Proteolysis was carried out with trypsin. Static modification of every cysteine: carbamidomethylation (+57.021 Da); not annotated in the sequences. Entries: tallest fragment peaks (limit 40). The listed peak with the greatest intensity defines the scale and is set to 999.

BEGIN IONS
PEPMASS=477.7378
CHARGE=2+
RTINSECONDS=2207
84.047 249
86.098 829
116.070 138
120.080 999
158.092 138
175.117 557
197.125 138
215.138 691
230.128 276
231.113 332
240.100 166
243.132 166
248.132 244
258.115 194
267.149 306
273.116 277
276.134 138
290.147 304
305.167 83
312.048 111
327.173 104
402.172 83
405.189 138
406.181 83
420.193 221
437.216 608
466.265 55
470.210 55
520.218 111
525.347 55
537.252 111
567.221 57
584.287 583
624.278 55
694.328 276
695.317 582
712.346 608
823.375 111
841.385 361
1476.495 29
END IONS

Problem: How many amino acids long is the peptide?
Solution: 7 residues.

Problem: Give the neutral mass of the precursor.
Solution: Taking the proton mass 1.00728 off the m/z and then multiplying by 2 gives 953.461 Da.

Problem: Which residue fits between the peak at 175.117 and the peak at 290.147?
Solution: They sit 115.030 apart, and that matches aspartate (D) (residue mass 115.027).

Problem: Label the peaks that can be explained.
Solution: 175.117 [y1 +R] | 290.147 [y2 +D] | 437.216 [y3 +F] | 584.287 [y4 +F] | 712.346 [y5 +Q] | 841.385 [y6 +E] | 243.132 [b2 +LE] | 158.092 [y1-NH3] | 273.116 [y2-NH3] | 420.193 [y3-NH3] | 694.328 [y5-H2O] | 695.317 [y5-NH3] | 823.375 [y6-H2O] | 215.138 [a2] | 276.134 [QF internal] | 84.047 [immonium E-H2O] | 86.098 [immonium L/I] | 120.080 [immonium F]

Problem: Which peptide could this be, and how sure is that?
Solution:
  LEQFFDR, 99%

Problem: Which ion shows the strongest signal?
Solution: m/z 120.080: immonium F, the immonium ion of phenylalanine.